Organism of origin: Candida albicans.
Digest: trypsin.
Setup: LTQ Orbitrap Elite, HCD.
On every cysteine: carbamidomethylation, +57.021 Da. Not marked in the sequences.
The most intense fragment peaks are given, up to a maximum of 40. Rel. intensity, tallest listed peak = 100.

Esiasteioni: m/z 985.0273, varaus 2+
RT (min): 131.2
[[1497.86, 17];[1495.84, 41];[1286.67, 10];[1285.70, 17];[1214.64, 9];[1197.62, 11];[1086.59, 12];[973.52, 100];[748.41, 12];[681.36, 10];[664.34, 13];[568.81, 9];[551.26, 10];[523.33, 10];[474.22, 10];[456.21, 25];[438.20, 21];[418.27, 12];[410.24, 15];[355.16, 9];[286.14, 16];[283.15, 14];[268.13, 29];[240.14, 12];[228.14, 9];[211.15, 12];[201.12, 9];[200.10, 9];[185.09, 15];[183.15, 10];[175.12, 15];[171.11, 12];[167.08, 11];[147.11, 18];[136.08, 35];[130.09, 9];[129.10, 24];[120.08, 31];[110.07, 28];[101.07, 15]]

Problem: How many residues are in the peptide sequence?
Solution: 19 residues.

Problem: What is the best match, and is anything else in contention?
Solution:
- PSTSTPLAQIPGATSHLYK [0.99]

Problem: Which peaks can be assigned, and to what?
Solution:
101.07	imm(Q)
110.07	imm(H)
129.10	y(1)-H2O
130.09	y(1)-NH3
136.08	imm(Y)
147.11	y(1)
167.08	b(2)-H2O
183.15	PL-CO internal
185.09	b(2)
200.10	AQ internal
211.15	PL internal
268.13	b(3)-H2O
286.14	b(3)
355.16	b(4)-H2O
410.24	PLAQ internal
456.21	b(5)-H2O
474.22	b(5)
523.33	PLAQI internal
551.26	PGATSH internal
748.41	y(6)
973.52	y(9)
1086.59	y(10)
1197.62	y(11)-NH3
1285.70	y(12)
1495.84	y(14)

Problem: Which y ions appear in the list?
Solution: y1, y6, y9, y10, y12 and y14.